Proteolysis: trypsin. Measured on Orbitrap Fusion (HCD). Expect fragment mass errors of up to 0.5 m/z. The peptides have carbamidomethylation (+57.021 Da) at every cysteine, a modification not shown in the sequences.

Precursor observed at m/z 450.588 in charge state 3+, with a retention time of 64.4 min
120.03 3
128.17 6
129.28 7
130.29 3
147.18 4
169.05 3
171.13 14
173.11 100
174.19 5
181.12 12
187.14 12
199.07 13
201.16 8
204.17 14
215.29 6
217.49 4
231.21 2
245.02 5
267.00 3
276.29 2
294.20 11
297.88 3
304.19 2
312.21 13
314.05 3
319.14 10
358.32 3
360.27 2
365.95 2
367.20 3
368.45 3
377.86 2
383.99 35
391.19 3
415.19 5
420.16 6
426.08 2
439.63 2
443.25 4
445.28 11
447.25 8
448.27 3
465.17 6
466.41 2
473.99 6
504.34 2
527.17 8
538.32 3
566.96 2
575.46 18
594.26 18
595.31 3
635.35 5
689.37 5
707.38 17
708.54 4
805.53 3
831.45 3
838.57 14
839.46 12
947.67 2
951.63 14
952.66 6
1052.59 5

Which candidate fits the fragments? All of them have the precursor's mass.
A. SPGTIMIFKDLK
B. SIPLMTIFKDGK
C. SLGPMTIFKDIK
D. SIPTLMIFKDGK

Candidate D: SIPTLMIFKDGK.

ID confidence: secure, 99%
Assigned peaks: imm(F) at 120.03 | y1 at 147.18 | a2 at 173.11 | y2-17 at 187.14 | b2 at 201.16 | y2 at 204.17 | y3 at 319.14 | y10^3 at 383.99 | y4 at 447.25 | y4 M+1 at 448.27 | y9^2 at 527.17 | y10^2 at 575.46 | y5 at 594.26 | y5 M+1 at 595.31 | y6-18 at 689.37 | y6 at 707.38 | y6 M+1 at 708.54 | y7 at 838.57 | y8 at 951.63 | y8 M+1 at 952.66 | y9 at 1052.59